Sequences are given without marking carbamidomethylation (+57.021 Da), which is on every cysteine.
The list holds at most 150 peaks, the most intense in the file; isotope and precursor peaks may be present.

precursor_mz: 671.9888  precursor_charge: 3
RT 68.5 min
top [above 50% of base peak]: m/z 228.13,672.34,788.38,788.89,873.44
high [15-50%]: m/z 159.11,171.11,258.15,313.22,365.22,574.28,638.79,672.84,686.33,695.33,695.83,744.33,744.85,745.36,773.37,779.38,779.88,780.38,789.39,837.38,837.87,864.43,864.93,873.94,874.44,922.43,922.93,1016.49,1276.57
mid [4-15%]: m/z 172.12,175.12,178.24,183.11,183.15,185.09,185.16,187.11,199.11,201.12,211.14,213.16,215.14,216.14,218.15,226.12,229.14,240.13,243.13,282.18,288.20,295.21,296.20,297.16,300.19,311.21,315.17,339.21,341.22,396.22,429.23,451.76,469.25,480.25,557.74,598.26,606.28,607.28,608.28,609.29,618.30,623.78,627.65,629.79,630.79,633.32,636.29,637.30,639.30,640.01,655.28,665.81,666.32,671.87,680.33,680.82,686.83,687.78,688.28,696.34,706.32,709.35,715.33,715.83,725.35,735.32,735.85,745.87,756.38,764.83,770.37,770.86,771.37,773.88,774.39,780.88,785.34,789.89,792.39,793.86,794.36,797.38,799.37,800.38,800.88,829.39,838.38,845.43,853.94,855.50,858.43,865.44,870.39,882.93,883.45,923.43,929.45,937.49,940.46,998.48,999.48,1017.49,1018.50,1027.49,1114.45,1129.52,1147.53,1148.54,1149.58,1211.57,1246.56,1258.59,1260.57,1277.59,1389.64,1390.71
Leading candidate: GLGISVLEMSHRS[Phospho]SDFAK
Confidence: 0.50
Other contenders: GLGISVLEMSHRSS[Phospho]DFAK (0.50)
The peaks do not settle the modification site.
From protein: Phosphoserine aminotransferase (Psat1, Q99K85) | Taxon: Mus musculus | Measured neutral mass: 2012.945 Da
Interpreted peaks (best match):
159.11 → int(SV-CO)
171.11 → b2
172.12 → b2 iso1
183.11 → y3^2
185.16 → int(VL-CO)
187.11 → int(SV)
201.12 → y2-NH3
213.16 → int(VL)
215.14 → int(LE-CO)
218.15 → y2
228.13 → b3
229.14 → b3 iso1
240.13 → int(GIS-H2O)
243.13 → int(LE)
258.15 → int(GIS)
282.18 → int(ISV-H2O)
300.19 → int(ISV)
313.22 → a4
341.22 → b4
365.22 → y3
429.23 → int(SVLE)
480.25 → y4
557.74 → y9^2
636.29 → y6-H3PO4
637.30 → y6-H3PO4 iso1
638.79 → y11-H3PO4^2
666.32 → precursor-NH3^3
687.78 → y11^2
688.28 → y11^2 iso1
695.33 → y12-H3PO4^2
695.83 → y12-H3PO4^2 iso1
696.34 → y12-H3PO4^2 iso2
715.33 → b13-H2O^2
715.83 → b13-H2O^2 iso1
735.32 → y12-H2O^2
744.33 → y12^2
785.34 → y13-NH3^2
788.38 → y14-H3PO4^2
788.89 → y14-H3PO4^2 iso1
789.39 → y14-H3PO4^2 iso2
789.89 → y14-H3PO4^2 iso3
792.39 → y7-H3PO4
793.86 → y13^2
794.36 → y13^2 iso1
837.38 → y14^2
837.87 → y14^2 iso1
838.38 → y14^2 iso2
873.44 → y16-H3PO4^2
873.94 → y16-H3PO4^2 iso1
874.44 → y16-H3PO4^2 iso2
922.43 → y16^2
922.93 → y16^2 iso1
923.43 → y16^2 iso2
929.45 → y8-H3PO4
1016.49 → y9-H3PO4
1017.49 → y9-H3PO4 iso1
1018.50 → y9-H3PO4 iso2
1147.53 → y10-H3PO4
1148.54 → y10-H3PO4 iso1
1276.57 → y11-H3PO4
1389.64 → y12-H3PO4

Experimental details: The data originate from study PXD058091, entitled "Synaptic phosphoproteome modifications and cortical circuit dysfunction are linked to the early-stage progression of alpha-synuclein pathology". The biological material was derived from Mus musculus. Sample details: strain: C57; material: sensorimotor cortex homogenate; treatment: monomeric alpha-synuclein (control); time: 3 months post-injection; extract: phosphopeptide enrichment (PolyMAC). Digestion of the proteins employed trypsin. Instrument: Orbitrap Fusion Lumos, HCD.